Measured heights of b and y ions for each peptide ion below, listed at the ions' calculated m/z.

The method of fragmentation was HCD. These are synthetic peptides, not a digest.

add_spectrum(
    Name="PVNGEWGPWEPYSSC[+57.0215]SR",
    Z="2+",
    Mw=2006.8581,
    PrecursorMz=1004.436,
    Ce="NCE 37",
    mz=[175.119, 197.128, 262.151, 311.171, 368.193, 422.182, 497.235, 509.214, 596.246, 740.336, 759.309, 856.362, 985.404, 1171.484, 1268.536, 1325.558, 1511.637, 1697.701, 1811.744],
    intensity=[110, 226, 27, 200, 82, 28, 108, 71, 95, 29, 25, 999, 134, 37, 375, 460, 223, 35, 24],
    assignment=["y(1)", "b(2)", "y(2)", "b(3)", "b(4)", "y(3)", "b(5)", "y(4)", "y(5)", "b(7)", "y(6)", "y(7)", "y(8)", "y(9)", "y(10)", "y(11)", "y(12)", "y(14)", "y(15)"]
)

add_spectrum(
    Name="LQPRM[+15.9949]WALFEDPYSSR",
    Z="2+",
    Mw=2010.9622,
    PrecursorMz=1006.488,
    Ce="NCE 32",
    mz=[175.119, 242.150, 495.304, 609.299, 724.326, 1000.437, 1113.521, 1184.558, 1403.678],
    intensity=[39, 29, 26, 999, 24, 29, 22, 24, 165],
    assignment=["y(1)", "b(2)", "b(4)", "y(5)", "y(6)", "y(8)", "y(9)", "y(10)", "b(11)"]
)

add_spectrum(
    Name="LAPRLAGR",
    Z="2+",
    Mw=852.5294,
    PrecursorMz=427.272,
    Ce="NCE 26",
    mz=[175.119, 185.128, 232.140, 303.178, 335.211, 370.730, 416.262, 438.282, 551.366, 622.404, 669.415, 679.425],
    intensity=[377, 546, 30, 79, 999, 297, 279, 180, 174, 42, 119, 465],
    assignment=["y(1)", "b(2)", "y(2)", "y(3)", "y(6)^2", "y(7)^2", "y(4)", "b(4)", "b(5)", "b(6)", "y(6)", "b(7)"]
)

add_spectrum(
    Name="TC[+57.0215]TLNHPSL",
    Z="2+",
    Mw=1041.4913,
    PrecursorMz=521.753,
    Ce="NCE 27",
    mz=[110.071, 132.102, 219.134, 262.086, 316.187, 363.133, 453.246, 471.229, 567.289, 680.373, 727.319, 781.420, 941.451],
    intensity=[15, 32, 40, 427, 255, 60, 70, 197, 133, 237, 78, 999, 75],
    assignment=["imm(H)", "y(1)", "y(2)", "b(2)", "y(3)", "b(3)", "y(4)", "y(8)^2", "y(5)", "y(6)", "b(6)", "y(7)", "y(8)"]
)

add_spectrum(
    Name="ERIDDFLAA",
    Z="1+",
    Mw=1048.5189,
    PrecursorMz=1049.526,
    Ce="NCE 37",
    mz=[286.151, 514.262, 629.289, 776.357, 889.441, 920.484, 960.479],
    intensity=[286, 658, 999, 96, 96, 107, 100],
    assignment=["b(2)", "b(4)", "b(5)", "b(6)", "b(7)", "y(8)", "b(8)"]
)